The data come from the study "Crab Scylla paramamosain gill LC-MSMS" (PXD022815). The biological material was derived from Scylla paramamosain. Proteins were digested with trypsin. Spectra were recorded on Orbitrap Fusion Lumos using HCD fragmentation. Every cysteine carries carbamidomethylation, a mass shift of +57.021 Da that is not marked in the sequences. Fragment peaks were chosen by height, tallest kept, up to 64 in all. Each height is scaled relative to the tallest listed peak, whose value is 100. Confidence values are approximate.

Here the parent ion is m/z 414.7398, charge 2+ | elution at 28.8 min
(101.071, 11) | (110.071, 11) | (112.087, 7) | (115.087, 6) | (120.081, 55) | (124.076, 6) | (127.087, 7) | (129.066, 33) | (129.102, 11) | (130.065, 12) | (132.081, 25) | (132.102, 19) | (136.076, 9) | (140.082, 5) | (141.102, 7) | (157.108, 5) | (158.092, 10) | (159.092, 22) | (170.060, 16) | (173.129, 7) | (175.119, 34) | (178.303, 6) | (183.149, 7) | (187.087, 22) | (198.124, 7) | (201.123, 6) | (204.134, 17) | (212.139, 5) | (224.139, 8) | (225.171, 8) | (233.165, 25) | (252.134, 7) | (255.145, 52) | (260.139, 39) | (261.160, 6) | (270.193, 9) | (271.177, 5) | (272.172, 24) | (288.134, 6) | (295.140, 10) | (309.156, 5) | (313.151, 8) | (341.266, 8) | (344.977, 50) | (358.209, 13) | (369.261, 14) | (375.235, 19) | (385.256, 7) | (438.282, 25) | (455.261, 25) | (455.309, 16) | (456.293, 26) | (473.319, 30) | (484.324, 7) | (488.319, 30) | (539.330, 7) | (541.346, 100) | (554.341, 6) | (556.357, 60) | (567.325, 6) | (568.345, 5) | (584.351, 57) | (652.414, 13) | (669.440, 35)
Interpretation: TWGVIPR
Est. probability: 98%
Alternative assignments: none close
PTMs: none
Chemical formula: C39H61N11O9
Monoisotopic mass: 827.4654 Da
Bond coverage: 5 of 6
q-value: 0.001
Species: Scylla paramamosain
Measured neutral mass: 827.465 Da
Peaks accounted for:
| m/z | ion |
|---|---|
| 541.346 | y5 |
| 255.145 | y2-NH3 |
| 260.139 | a2 |
| 175.119 | y1 |
| 272.172 | y2 |
| 159.092 | imm. W |
| 158.092 | y1-NH3 |
| 385.256 | y3 |
| 484.324 | y4 |
| 112.087 | imm. R-NH3 |
| 288.134 | b2 |
| 271.177 | y5²⁺ |
| 157.108 | y1-H2O |